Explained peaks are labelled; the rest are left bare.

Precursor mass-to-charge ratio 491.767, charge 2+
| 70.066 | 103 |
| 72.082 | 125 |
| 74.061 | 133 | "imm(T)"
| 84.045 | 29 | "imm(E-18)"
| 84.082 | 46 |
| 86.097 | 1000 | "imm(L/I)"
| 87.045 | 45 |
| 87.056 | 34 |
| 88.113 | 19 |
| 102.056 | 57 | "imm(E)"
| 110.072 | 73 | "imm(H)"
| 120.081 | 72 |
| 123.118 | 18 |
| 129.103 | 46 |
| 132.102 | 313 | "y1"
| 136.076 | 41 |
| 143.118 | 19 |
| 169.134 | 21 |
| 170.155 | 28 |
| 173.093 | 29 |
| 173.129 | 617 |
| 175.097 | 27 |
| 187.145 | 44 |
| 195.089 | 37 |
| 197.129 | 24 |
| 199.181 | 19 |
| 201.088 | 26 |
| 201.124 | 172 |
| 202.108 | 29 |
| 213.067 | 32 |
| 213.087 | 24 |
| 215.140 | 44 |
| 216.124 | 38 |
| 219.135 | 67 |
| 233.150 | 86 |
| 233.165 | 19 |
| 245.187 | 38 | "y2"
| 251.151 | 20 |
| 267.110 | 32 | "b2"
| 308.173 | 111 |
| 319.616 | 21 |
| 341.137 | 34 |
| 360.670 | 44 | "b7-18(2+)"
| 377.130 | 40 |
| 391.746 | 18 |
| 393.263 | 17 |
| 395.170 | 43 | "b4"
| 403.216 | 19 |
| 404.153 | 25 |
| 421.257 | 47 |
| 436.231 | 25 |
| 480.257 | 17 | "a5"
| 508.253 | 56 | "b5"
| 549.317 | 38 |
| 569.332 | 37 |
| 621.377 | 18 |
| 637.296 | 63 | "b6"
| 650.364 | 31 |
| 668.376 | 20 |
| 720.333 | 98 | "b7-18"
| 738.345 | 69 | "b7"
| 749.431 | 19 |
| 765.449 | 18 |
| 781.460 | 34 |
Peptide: HEGALETLL
Probability: 99%
PTMs: none; Formula: C43H71N11O15; Calculated monoisotopic mass: 981.5131 Da; Bond coverage: 6 of 8; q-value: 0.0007; From protein: Programmed cell death 6-interacting protein (PDCD6IP, Q8WUM4); Protein positions: 61-69; Taxon: Homo sapiens; Observed mass: 981.519 Da; Order not shown by the fragments: H1-E2, G3-A4

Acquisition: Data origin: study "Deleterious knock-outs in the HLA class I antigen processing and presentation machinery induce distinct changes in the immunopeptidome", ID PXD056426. The sample derives from Homo sapiens. Recorded for this sample: strain: HAP1; material: cultured cells; extract: HLA class I immunopeptides (W6/32 immunoprecipitation). No protease digestion was performed before the peptides were measured. Fragmentation by HCD; spectra measured on Q Exactive HF.